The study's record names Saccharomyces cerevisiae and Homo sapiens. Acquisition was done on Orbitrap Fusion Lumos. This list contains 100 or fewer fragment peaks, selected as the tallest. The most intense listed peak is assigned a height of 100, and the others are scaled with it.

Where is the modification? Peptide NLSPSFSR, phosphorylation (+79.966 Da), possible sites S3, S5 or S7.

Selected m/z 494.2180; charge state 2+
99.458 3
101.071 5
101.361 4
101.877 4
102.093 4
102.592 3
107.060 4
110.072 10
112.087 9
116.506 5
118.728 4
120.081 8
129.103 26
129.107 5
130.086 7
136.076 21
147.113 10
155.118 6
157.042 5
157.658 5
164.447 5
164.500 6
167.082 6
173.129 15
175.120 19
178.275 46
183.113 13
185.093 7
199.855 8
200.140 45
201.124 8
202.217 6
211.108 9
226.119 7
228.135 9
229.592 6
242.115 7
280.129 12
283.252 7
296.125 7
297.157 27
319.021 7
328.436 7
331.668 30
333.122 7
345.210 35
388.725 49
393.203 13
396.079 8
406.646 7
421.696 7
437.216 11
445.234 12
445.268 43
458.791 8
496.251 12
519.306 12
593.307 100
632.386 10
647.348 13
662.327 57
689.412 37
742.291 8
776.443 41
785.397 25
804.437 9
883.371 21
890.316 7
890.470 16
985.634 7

ion(s): y4 at 496.251 and y5 at 593.307 | fits: S3 | does not fit: S5. ion(s): y4 at 496.251 and y5 at 593.307 | fits: S3 | does not fit: S7. S3 is the site: NLS[Phospho]PSFSR.

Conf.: 99%
Identified fragments:
112.087 → imm R-NH3
120.081 → imm F
175.120 → y1
200.140 → a2
211.108 → b2-NH3
228.135 → b2
297.157 → y5++
331.668 → y6-H3PO4++
445.234 → parent-H3PO4++
496.251 → y4
593.307 → y5
662.327 → y6-H3PO4
742.291 → y6-H2O